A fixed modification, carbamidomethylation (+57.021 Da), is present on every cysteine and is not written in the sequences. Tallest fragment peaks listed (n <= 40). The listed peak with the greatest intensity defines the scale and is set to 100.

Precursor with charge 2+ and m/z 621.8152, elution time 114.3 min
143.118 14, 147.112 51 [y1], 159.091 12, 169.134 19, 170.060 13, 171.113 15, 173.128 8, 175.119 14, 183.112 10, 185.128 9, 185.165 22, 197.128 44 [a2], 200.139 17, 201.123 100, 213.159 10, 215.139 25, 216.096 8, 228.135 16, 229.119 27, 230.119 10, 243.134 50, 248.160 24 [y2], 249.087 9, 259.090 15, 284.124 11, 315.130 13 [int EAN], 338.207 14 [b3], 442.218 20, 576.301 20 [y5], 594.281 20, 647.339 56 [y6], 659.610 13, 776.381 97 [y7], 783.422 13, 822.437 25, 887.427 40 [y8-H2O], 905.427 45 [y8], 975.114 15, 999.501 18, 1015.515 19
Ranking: {"[Gln->pyro-Glu]-QILEEANDVTK": "secure, 99%"}
Modifications: cyclisation to pyroglutamate on the N-terminus
Elemental formula: C53H87N13O21
Mass error: +1.5 ppm
Cleavages seen: 6 of 10
Protein: ATP synthase subunit b (atpF, Q6MGM3)
Protein's organism: Bdellovibrio bacteriovorus
Neutral mass: 1241.616 Da
Order not fixed by the main ion series: Q1-L3, N7-V9

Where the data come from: Sample conditions: organism: Bdellovibrio bacteriovorus; material: cells; extract: whole cell extract; method: Q Exactive, HCD, 120 min gradient. Protein digestion was performed with trypsin. Acquired with HCD fragmentation.